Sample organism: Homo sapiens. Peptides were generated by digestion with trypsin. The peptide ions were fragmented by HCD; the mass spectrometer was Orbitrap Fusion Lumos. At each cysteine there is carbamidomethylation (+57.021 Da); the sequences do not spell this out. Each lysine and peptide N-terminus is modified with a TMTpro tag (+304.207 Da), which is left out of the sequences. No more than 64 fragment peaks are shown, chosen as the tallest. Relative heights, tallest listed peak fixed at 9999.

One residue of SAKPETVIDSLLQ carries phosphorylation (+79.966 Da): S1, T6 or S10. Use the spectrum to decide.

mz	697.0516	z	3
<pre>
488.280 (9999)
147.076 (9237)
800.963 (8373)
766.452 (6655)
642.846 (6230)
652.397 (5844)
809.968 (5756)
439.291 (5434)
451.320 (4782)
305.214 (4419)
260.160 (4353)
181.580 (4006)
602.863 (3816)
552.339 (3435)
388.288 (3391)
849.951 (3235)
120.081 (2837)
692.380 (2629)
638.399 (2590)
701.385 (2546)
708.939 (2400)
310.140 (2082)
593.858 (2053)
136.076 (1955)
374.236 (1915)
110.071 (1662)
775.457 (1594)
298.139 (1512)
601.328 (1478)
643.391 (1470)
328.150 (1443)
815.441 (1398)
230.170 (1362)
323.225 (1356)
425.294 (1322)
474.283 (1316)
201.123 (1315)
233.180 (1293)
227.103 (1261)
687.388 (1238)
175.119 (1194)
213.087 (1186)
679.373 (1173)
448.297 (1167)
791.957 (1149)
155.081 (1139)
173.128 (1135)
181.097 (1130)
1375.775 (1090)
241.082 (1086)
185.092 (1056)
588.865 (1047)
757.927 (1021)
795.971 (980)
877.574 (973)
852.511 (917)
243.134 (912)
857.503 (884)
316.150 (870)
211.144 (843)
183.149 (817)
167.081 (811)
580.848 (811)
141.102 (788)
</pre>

The peptide is S[Phospho]AKPETVIDSLLQ, with the modification on S1. S1, not T6, is consistent with b3²⁺ at 488.280 and b5²⁺ at 601.328. Ion(s) b3²⁺ at 488.280, b5²⁺ at 601.328 and b7²⁺ at 701.385: match for S1, no match for S10.

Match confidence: 0.99
Peak identities: 488.280 b3²⁺ | 147.076 y1 | 800.963 y12-NH3²⁺ | 766.452 b9-H3PO4²⁺ | 642.846 b6-H2O²⁺ | 652.397 b7-H3PO4²⁺ | 809.968 b10-H3PO4²⁺ | 439.291 b3-H3PO4²⁺ | 305.214 tag ion | 260.160 y2 | 602.863 b6-H3PO4²⁺ | 552.339 b5-H3PO4²⁺ | 849.951 b10-H2O²⁺ | 692.380 b7-H2O²⁺ | 701.385 b7²⁺ | 708.939 b8-H3PO4²⁺ | 310.140 PET-H2O internal | 298.139 IDS-H2O internal | 601.328 b5²⁺ | 328.150 PET internal | 815.441 b9²⁺ | 201.123 TV internal | 227.103 PE internal | 173.128 TV-CO internal | 757.927 b8²⁺ | 877.574 b3-H3PO4 | 243.134 y2-NH3 | 316.150 IDS internal